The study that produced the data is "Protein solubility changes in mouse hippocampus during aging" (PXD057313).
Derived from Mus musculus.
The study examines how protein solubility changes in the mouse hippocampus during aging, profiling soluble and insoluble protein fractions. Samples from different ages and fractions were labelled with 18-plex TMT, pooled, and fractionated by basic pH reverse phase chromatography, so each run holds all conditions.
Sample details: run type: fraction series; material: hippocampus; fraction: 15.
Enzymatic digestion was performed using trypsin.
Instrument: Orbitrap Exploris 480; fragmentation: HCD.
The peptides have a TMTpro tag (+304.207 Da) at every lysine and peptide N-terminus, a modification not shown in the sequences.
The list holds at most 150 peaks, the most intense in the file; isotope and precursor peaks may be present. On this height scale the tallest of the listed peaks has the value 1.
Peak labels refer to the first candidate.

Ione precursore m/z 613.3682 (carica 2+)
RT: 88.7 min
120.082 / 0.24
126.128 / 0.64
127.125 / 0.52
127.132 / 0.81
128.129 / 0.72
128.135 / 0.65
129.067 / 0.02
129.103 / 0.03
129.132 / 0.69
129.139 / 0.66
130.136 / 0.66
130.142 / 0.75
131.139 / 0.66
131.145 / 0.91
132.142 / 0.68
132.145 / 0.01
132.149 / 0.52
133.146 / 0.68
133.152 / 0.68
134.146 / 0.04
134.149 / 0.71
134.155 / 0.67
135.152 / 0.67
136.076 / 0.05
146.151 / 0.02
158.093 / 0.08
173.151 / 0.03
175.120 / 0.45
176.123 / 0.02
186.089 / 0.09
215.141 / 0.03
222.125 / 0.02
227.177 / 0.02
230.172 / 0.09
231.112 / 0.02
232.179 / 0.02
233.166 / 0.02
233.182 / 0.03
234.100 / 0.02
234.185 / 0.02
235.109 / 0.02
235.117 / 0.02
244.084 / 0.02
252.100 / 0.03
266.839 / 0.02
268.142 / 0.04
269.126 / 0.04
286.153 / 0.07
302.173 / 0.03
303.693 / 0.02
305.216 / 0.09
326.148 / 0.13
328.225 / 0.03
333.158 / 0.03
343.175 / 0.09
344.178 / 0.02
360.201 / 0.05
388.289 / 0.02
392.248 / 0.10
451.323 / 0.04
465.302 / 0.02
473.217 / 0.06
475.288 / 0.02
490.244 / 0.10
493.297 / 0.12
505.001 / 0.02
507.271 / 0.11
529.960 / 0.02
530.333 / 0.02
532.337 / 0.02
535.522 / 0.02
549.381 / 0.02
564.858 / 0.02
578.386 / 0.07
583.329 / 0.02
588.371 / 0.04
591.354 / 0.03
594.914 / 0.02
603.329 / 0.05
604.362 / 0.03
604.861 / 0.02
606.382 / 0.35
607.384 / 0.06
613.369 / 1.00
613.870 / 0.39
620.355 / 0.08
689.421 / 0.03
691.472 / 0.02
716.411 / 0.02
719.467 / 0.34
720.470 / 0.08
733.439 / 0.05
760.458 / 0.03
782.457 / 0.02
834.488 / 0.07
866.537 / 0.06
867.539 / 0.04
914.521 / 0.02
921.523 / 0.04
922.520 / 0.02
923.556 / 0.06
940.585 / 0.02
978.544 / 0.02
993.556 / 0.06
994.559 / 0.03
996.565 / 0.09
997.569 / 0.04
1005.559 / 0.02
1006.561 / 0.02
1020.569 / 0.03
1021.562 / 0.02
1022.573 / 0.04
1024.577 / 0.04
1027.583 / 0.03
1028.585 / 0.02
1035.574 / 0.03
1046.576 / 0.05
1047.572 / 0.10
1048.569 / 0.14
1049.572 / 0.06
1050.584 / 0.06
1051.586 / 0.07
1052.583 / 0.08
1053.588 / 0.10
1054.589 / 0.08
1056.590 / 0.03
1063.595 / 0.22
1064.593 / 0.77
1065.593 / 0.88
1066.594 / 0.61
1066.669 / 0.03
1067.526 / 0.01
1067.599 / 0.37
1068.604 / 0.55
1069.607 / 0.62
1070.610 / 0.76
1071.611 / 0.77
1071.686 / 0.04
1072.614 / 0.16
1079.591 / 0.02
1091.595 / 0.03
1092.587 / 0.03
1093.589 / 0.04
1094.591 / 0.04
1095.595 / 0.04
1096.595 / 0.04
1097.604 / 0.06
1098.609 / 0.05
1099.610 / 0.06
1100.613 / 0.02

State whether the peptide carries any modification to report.
No modification to report.

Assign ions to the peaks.
imm F 120.08, tag reporter 126.13, tag reporter 127.13, tag reporter 127.13, tag reporter 128.13, tag reporter 128.14, tag reporter 129.13, tag reporter 129.14, tag reporter 130.14, tag reporter 130.14, tag reporter 131.14, tag reporter 131.15, tag reporter 132.14, tag reporter 132.15, tag reporter 132.15, tag reporter 133.15, tag reporter 133.15, tag reporter 134.15, tag reporter 134.15, tag reporter 134.16, tag reporter 135.15, y1-17 158.09, y1 175.12, y1 M+1 176.12, y2-17 286.15, cleaved tag 305.22, internal TLL 328.23, internal FGQ 333.16, y3-17 343.18, y3-17 M+1 344.18, y3 360.20, b1 392.25, a2 465.30, b2-18 475.29, y4-17 490.24, b2 493.30, y4 507.27, a3 578.39, b3-18 588.37, y5-17 603.33, precursor-18(2+) 604.36, precursor-18(2+) M+1 604.86, b3 606.38, b3 M+1 607.38, precursor(2+) 613.37, precursor(2+) M+1 613.87, y5 620.36, a4 691.47, y6-17 716.41, b4 719.47, b4 M+1 720.47, y6 733.44, y7 834.49, b5 866.54, b5 M+1 867.54, b6 923.56

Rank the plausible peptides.
STLLFGQR
P(correct): 0.99
Other candidates: -

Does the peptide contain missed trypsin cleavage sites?
Count: 0.